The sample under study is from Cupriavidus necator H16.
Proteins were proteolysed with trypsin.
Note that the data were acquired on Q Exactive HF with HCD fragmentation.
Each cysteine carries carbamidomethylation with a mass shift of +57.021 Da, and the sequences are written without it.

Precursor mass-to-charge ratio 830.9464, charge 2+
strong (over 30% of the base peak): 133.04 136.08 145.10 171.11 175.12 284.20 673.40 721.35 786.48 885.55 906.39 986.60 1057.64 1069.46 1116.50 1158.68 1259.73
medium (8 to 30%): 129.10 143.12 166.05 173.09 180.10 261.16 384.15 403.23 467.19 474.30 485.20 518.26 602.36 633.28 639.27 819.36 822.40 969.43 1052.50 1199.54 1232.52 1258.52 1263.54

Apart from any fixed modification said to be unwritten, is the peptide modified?
No, none.

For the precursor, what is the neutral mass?
The neutral mass is 1659.878 Da, from (m/z − 1.00728) × 2.

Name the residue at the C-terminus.
Arginine (R).

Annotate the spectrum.
y1	175.12
y4	474.30
y5	602.36
y6	673.40
y7	786.48
y8	885.55
y9	986.60
y10	1057.64
y11	1158.68
y12	1259.73
b5-H2O	384.15
b6-H2O	485.20
internal TA-CO	145.10
internal TA	173.09
internal VLA	284.20

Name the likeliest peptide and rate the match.
AGDGTTTATVLAQSIVR (0.99)

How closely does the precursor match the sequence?
We calculate m/z 830.9469, so the error is -0.6 ppm.